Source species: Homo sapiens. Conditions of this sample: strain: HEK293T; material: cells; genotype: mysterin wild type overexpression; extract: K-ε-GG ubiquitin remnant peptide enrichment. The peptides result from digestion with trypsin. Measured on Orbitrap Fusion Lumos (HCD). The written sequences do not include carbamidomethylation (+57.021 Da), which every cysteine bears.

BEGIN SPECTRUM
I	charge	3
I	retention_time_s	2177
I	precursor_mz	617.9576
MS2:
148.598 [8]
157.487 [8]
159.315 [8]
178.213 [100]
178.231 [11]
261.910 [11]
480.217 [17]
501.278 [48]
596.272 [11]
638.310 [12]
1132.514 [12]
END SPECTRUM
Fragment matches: [(501.278, "y(4)+"), (638.310, "y(10)++"), (480.217, "b(4)+")]
Peptide call: HQDVPSQDDSK[+114.0429]PTQR [0.60]
Observed mass: 1850.851 Da